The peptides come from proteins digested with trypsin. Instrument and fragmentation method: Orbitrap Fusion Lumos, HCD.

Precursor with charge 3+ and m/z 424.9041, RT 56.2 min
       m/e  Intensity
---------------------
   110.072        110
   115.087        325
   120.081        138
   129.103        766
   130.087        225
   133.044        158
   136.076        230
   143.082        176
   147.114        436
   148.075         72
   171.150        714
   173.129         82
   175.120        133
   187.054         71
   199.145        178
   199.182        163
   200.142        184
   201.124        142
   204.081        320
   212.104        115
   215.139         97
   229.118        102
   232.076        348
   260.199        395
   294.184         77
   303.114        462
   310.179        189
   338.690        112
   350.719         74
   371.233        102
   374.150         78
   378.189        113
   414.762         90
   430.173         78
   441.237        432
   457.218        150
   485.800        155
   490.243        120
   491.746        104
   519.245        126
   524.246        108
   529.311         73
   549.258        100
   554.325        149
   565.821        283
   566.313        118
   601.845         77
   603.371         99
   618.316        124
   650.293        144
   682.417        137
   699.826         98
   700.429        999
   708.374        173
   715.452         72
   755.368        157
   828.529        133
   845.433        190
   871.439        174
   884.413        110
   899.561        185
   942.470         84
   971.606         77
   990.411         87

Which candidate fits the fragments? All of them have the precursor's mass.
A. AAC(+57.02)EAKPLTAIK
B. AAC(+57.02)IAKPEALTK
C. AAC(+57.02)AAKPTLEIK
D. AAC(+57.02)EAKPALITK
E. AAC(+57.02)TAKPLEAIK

C, peptide AAC(+57.02)AAKPTLEIK. The counts of b and y ions that match are 7 for A, 5 for B, 13 for C, 5 for D and 7 for E.

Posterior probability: 0.99
Interpreted peaks:
| m/z | ion |
|---|---|
| 147.114 | y1+ +K |
| 260.199 | y2+ +I |
| 603.371 | y5+ +TLE |
| 700.429 | y6+ +P |
| 350.719 | y6++ |
| 828.529 | y7+ +K |
| 414.762 | y7++ |
| 899.561 | y8+ +A |
| 485.800 | y9++ +A |
| 565.821 | y10++ +C(+57.02) |
| 143.082 | b2+ +AA |
| 303.114 | b3+ +C(+57.02) |
| 374.150 | b4+ +A |
| 129.103 | y1-H2O+ |
| 130.087 | y1-NH3+ |
| 371.233 | y3-H2O+ |
| 682.417 | y6-H2O+ |
| 115.087 | a2+ |
| 441.237 | int(PTLE) |
| 554.325 | int(PTLEI) |
| 133.044 | imm(C(cam)) |
Likely interfering peptide: LLYEHVNEEK, 3+, precursor 425.22. Ions: y4+ 519.245, y5+ 618.316, y6+ 755.368, y7+ 884.413